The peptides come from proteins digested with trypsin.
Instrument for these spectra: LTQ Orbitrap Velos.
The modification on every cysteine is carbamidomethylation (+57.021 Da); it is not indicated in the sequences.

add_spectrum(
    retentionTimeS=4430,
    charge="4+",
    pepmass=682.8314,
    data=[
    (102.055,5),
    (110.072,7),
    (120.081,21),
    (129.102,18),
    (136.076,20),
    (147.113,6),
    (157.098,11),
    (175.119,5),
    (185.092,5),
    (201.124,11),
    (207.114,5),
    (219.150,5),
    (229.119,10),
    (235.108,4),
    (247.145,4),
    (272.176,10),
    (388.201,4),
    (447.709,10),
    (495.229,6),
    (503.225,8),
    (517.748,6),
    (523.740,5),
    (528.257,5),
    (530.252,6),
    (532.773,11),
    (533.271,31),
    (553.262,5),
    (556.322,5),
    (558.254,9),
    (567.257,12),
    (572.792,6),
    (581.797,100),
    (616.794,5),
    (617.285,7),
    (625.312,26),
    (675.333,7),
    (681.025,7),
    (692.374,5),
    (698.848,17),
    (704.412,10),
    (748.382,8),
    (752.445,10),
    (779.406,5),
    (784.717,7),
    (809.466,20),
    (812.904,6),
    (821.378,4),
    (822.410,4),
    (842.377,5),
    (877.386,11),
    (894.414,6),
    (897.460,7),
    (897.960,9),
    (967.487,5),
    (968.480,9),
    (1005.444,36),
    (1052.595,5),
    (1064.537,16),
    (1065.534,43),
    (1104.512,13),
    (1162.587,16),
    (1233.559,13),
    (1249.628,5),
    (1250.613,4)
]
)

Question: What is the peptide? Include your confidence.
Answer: YGGLHFSDQVEVFSPPGSDRASFTK (prob. 99%)

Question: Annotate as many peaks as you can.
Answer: immonium E = 102.055, immonium H = 110.072, immonium F = 120.081, y1-18 = 129.102, immonium Y = 136.076, y1 = 147.113, internal SP-28 = 157.098, internal SP = 185.092, internal VE-28 = 201.124, internal FS-28 = 207.114, internal VF-28 = 219.150, internal VE = 229.119, internal FS = 235.108, internal VF = 247.145, y11(3+) = 388.201, b9(2+) = 503.225, b5 = 528.257, y10(2+) = 533.271, y11-18(2+) = 572.792, y11(2+) = 581.797, y12-17(2+) = 616.794, b11(2+) = 617.285, y12(2+) = 625.312, b6 = 675.333, y6-17 = 692.374, y13(2+) = 698.848, y14(2+) = 748.382, y15(2+) = 812.904, b8 = 877.386, y9 = 968.480, b9 = 1005.444, y10 = 1065.534, b10 = 1104.512, y11 = 1162.587, b11 = 1233.559, y12 = 1249.628

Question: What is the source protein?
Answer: Collagen alpha-2(VI) chain (Col6a2, Q02788), residues 111 to 135.

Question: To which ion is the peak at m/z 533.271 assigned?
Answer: The ion y10(2+) gives the peak at m/z 533.271; it corresponds to the last 10 residues (PGSDRASFTK), charge 2+.

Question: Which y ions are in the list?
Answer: y1, y9, y10, y11, y12, y13, y14 and y15.

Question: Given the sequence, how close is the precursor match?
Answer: From the calculated m/z, 682.8305, an error of +1.3 ppm follows.